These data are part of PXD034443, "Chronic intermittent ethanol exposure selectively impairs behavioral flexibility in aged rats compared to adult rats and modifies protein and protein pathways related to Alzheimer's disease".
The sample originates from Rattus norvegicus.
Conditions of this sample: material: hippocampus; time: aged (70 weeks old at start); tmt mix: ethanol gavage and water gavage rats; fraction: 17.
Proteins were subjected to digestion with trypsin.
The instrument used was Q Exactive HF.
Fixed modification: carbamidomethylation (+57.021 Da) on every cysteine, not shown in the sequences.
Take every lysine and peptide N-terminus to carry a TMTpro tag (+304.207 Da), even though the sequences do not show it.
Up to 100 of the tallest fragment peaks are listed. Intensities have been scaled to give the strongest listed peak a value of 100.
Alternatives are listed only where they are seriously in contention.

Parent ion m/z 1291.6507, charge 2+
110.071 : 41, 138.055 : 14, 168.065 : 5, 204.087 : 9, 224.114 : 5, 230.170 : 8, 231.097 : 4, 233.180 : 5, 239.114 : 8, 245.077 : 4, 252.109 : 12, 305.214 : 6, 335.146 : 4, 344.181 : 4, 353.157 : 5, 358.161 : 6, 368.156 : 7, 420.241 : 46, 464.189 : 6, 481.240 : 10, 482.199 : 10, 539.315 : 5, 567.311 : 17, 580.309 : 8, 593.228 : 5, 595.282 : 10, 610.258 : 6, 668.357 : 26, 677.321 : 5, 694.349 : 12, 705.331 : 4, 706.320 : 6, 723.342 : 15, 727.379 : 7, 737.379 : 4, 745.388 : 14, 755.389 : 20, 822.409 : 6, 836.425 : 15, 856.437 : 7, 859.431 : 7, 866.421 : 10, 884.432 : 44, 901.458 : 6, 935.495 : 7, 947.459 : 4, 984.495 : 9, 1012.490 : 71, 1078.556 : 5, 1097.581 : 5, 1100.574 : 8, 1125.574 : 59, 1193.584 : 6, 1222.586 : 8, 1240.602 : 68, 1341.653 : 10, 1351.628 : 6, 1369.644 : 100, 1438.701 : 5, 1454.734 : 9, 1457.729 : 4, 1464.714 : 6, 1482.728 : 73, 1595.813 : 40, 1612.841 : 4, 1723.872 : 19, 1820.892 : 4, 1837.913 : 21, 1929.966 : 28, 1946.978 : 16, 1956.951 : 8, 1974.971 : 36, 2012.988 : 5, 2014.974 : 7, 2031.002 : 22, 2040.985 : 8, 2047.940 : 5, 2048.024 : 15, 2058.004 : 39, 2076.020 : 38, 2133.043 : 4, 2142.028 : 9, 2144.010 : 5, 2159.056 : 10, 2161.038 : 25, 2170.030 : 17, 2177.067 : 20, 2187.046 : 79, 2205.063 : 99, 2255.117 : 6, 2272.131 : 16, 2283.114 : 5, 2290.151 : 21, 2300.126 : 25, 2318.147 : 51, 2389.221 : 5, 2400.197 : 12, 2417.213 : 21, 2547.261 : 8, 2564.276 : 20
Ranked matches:
1) DFTSEQIDEILQNHTEIVF - 0.99
Mods: only the fixed ones
Molecular formula: C109[13C]7H177N25[15N]2O39
Theoretical neutral mass: 2581.2873 Da
Mass error: -0.2 ppm
Intensity explained: 78%
Bonds covered: 18 of 18
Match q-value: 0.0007
Protein: Sodium/potassium-transporting ATPase subunit alpha-3 (Atp1a3, P06687)
Residues: 662-680
Species: Rattus norvegicus
Cleavage: one end was not made by the enzyme
Identified fragments: {"1369.644": "b9+", "2205.063": "b16+", "2187.046": "b16-H2O+", "1482.728": "b10+", "1012.490": "b6+", "1240.602": "b8+", "1125.574": "b7+", "2318.147": "b17+", "420.241": "b1+", "884.432": "b5+", "110.071": "imm H", "1595.813": "b11+", "2058.004": "b15-H2O+", "2076.020": "b15+", "1974.971": "b14+", "668.357": "b3+", "2300.126": "b17-H2O+", "1837.913": "b13+", "2290.151": "a17+", "2417.213": "b18+", "2177.067": "a16+", "755.389": "b4+", "1723.872": "b12+", "567.311": "b2+", "1946.978": "a14+", "2048.024": "a15+", "745.388": "y6+", "252.109": "internal-NH", "2400.197": "b18-NH3+", "481.240": "internal-HTEI", "866.421": "b5-H2O+", "482.199": "internal-NHTE", "1341.653": "a9+", "984.495": "a6+", "1454.734": "a10+", "1100.574": "y9+", "239.114": "internal-HT", "1956.951": "b14-H2O+", "1222.586": "b8-H2O+", "859.431": "y7+", "856.437": "a5+", "368.156": "internal-HTE", "727.379": "y6-H2O+", "1464.714": "b10-H2O+", "305.214": "tag ion", "1351.628": "b9-H2O+", "358.161": "internal-IDE", "224.114": "internal-NH-CO", "353.157": "internal-NHT", "539.315": "a2+", "1097.581": "a7+", "2389.221": "a18+", "231.097": "internal-TE", "737.379": "b4-H2O+", "335.146": "internal-NHT-H2O", "245.077": "internal-DE", "344.181": "internal-TEI", "1457.729": "y12+", "1820.892": "b13-NH3+"}